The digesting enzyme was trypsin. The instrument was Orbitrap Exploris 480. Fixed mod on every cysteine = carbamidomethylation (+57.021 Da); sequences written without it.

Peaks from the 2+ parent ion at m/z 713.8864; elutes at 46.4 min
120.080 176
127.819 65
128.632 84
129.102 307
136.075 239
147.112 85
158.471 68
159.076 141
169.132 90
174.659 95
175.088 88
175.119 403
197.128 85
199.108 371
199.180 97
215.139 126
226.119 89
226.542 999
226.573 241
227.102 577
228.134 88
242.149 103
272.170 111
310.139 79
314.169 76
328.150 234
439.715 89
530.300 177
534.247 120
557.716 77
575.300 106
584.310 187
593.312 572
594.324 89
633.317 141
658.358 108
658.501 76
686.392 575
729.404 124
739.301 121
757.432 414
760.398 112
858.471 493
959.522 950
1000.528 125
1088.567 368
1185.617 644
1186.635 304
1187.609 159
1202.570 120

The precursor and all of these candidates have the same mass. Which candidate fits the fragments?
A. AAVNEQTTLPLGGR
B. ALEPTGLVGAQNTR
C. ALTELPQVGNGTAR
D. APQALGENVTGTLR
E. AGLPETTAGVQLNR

AGLPETTAGVQLNR, option E. A count of matched b and y ions gives 4 for A, 3 for B, 2 for C, 2 for D and 10 for E.

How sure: secure
Ion assignments: 175.119: y1, 199.108: internal PE-CO, 227.102: internal PE, 228.134: internal VQ, 242.149: b3, 310.139: internal PET-H2O, 328.150: internal PET, 530.300: y4, 584.310: y11-H2O^2, 593.312: y11^2, 686.392: y6, 757.432: y7, 858.471: y8, 959.522: y9, 1088.567: y10, 1185.617: y11